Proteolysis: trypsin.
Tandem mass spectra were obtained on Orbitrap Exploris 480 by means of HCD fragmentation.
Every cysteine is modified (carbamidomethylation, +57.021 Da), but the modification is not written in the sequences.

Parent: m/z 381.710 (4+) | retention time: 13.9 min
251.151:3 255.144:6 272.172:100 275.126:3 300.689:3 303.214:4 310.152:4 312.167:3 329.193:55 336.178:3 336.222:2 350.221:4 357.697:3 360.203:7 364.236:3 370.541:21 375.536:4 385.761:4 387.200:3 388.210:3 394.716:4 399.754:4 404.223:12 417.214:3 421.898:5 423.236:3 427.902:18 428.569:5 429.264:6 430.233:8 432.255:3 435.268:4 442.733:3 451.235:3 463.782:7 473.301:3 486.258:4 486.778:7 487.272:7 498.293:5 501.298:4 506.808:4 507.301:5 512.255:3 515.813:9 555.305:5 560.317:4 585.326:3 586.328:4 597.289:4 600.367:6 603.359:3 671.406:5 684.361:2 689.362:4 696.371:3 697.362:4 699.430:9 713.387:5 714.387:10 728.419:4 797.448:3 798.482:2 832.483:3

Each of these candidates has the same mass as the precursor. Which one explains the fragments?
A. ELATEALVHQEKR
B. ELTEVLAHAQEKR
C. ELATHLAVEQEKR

Choose C, ELATHLAVEQEKR. Count of matched b and y ions: 8 for A, 4 for B and 11 for C.

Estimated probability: 0.99
Peak labels:
ion	m/z
y2	303.214
internal ATH	310.152
y5-H2O^2	336.178
y9^3	370.541
y6^2	394.716
y10^3	404.223
internal LATH	423.236
y11^3	427.902
y7^2	430.233
y3	432.255
y8^2	486.778
y9^2	555.305
y4	560.317
y5	689.362
Further peaks fit a co-eluting peptide: LKEDVQVPGR [z=3] - y3 329.193, b4 486.258, b5 585.326, b6 713.387